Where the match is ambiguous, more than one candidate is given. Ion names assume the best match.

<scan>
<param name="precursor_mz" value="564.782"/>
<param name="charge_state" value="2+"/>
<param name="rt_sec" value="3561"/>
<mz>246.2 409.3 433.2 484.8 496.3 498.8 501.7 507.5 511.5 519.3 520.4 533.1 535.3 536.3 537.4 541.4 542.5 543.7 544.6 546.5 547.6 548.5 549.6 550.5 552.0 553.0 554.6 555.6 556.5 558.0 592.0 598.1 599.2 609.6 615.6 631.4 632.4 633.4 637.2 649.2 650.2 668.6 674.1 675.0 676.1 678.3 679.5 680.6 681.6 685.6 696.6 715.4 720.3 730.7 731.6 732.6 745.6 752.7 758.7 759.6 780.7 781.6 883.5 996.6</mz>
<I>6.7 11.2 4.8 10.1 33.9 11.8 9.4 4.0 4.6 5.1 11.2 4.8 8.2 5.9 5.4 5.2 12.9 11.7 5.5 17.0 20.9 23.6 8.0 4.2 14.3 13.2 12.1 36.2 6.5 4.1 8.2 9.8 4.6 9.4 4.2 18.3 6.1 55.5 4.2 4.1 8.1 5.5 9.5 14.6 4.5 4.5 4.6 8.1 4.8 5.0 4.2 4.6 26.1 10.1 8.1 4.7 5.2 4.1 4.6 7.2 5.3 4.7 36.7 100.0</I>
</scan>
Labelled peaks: 246.2: y2 +IN; 409.3: y3 +Y; 496.3: y4 +S; 520.4: b4; 633.4: b5 +L; 720.3: b6 +S; 883.5: b7 +Y; 996.6: b8 +I; 498.8: b8^2; 555.6: p-H2O^2
Likeliest peptide: KDEFLSYIN [0.98]
Taxon: Clostridioides difficile | Neutral mass: 1127.549 Da | Termini: one end was not made by the enzyme

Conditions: Sample organism: Clostridioides difficile 630. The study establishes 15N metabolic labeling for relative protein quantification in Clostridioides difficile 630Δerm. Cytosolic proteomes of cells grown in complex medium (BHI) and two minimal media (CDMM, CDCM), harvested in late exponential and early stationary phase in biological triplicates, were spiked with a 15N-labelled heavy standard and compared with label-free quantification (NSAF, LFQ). Protein cleavage by trypsin. Setup: LTQ Orbitrap Velos, CID. Expect fragment mass errors of up to 0.5 m/z.